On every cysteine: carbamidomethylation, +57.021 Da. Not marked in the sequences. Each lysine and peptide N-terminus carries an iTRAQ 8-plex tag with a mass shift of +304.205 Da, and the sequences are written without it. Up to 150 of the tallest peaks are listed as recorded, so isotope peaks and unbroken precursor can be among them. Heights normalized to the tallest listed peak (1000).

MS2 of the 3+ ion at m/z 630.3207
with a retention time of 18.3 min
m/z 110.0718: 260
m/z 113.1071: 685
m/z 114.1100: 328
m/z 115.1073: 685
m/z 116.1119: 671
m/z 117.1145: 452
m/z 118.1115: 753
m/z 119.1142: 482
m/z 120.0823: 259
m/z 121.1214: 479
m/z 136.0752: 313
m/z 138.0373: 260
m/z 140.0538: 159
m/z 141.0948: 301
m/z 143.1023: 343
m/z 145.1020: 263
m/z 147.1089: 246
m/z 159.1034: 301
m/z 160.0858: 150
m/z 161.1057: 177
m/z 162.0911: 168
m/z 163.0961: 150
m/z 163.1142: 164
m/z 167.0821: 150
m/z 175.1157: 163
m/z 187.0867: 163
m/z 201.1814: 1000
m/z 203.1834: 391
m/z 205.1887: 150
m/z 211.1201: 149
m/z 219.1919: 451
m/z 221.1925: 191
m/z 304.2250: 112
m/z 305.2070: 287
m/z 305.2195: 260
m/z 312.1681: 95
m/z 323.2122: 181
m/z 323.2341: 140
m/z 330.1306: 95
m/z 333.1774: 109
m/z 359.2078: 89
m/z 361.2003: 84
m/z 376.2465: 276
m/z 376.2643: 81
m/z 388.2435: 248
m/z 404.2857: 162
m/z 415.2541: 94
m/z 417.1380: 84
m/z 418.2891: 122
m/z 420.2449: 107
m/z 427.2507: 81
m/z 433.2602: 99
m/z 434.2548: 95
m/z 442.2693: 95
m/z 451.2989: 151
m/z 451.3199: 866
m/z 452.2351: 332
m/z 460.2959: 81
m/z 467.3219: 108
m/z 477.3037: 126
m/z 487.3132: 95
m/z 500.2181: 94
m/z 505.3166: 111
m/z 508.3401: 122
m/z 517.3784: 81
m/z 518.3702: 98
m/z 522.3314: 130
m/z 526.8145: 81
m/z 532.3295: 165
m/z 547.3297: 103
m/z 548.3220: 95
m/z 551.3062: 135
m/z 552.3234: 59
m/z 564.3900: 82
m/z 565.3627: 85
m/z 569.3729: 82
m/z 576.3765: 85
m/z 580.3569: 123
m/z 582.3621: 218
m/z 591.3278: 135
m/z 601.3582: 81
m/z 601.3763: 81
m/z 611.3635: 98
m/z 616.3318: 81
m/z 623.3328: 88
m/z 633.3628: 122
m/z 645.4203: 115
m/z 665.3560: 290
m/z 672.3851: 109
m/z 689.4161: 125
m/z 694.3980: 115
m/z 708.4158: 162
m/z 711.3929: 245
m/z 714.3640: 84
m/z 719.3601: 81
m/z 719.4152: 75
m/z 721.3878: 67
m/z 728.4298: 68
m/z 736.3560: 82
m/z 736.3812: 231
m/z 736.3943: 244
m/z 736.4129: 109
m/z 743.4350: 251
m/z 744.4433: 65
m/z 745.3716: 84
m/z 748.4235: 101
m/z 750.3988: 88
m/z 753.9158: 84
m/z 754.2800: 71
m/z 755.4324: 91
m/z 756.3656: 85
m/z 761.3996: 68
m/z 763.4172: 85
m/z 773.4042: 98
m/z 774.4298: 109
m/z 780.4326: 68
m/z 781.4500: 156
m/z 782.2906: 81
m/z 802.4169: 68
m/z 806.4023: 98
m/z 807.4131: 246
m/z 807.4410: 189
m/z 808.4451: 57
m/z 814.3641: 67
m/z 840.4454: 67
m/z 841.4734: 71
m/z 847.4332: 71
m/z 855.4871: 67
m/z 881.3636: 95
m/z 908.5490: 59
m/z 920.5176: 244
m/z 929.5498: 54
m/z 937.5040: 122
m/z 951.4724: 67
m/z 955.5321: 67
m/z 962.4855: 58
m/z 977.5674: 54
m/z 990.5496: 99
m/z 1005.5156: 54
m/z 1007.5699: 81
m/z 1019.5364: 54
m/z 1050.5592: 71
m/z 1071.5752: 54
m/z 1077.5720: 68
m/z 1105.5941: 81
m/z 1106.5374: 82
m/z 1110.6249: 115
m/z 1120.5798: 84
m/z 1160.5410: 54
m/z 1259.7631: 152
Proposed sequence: M[Oxidation]VNAALEEEMK, 90%
Mods: oxidation on M1
Error: -26.1 ppm
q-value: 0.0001
Precursor neutral mass: 1887.940 Da
Order not fixed by the main ion series: M1-V2
Identified fragments:
* 451.3199 = y1
* 582.3621 = y2
* 711.3929 = y3
* 840.4454 = y4
* 551.3062 = b2
* 665.3560 = b3
* 736.3943 = b4
* 807.4410 = b5
* 920.5176 = b6
* 951.4724 = y5-H2O
* 601.3582 = b3-CH4SO
* 719.3601 = b4-NH3
* 743.4350 = b5-CH4SO
* 113.1071 = reporter ion
* 114.1100 = reporter ion
* 115.1073 = reporter ion
* 116.1119 = reporter ion
* 117.1145 = reporter ion
* 118.1115 = reporter ion
* 119.1142 = reporter ion
* 121.1214 = reporter ion
* 744.4433 = b5-CH4SO iso1
* 808.4451 = b5 iso1

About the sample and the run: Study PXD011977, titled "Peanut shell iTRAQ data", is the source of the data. In terms of species, the sample is from Arachis hypogaea. Experimental condition: run type: fraction series; material: shell; extract: high-pH reversed-phase peptide fraction; itraq channels: mixed treatment conditions. The digesting enzyme was trypsin. Data were collected on TripleTOF 5600.